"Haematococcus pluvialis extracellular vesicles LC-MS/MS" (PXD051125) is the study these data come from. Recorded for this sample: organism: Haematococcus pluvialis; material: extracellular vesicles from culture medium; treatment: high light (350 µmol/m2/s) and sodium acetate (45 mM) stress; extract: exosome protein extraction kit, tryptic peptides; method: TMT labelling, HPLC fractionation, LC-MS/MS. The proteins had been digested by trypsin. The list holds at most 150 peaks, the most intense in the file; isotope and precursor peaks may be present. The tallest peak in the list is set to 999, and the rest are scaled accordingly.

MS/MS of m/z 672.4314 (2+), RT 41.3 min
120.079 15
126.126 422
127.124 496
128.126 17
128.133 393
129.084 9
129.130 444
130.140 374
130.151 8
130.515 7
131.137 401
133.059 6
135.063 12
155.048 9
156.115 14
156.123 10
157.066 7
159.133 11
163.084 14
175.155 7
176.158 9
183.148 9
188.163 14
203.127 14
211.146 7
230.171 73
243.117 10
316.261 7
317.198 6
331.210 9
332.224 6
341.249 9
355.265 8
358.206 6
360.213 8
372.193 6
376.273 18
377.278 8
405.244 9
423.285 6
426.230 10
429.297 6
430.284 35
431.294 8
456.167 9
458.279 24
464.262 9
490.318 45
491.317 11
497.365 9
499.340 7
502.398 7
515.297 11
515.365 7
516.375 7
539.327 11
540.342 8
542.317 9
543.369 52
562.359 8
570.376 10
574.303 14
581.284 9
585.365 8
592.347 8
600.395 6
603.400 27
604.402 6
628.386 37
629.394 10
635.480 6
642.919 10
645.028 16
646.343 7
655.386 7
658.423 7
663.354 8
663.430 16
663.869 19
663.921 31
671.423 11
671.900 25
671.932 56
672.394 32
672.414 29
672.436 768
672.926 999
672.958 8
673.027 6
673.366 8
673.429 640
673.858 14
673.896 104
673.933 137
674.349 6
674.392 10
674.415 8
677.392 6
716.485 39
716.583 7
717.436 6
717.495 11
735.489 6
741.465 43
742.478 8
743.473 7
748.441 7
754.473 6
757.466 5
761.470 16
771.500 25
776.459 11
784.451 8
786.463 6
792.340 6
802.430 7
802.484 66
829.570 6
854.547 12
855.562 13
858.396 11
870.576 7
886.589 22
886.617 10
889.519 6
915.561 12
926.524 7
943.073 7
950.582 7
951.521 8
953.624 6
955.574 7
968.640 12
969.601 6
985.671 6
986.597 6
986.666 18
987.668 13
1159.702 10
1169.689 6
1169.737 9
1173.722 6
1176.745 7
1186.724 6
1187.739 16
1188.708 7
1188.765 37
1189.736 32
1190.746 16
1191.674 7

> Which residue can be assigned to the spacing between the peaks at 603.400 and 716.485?
Between the peaks lies a gap of 113.085, matching leucine or isoleucine (L/I), for which the residue mass is 113.084.

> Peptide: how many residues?
The peptide has 8 residues.

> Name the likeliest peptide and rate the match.
- [TMT6plex]-EVGLLINK[TMT6plex] (firm, 99%)

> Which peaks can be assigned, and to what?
{"126.126": "reporter ion", "127.124": "reporter ion", "128.126": "reporter ion", "128.133": "reporter ion", "129.130": "reporter ion", "130.140": "reporter ion", "131.137": "reporter ion", "230.171": "whole tag", "331.210": "a1", "376.273": "y1", "377.278": "y1 M+1", "430.284": "a2", "458.279": "b2", "490.318": "y2", "491.317": "y2 M+1", "515.297": "b3", "603.400": "y3", "604.402": "y3 M+1", "628.386": "b4", "629.394": "b4 M+1", "663.430": "p-H2O++", "663.921": "p-NH3++", "672.436": "p++", "716.485": "y4", "717.495": "y4 M+1", "741.465": "b5", "829.570": "y5", "854.547": "b6", "886.589": "y6", "950.582": "b7-H2O", "968.640": "y7-NH3", "985.671": "y7"}

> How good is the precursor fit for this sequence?
Taking 672.4368 as the calculated m/z, the error equals -8.0 ppm.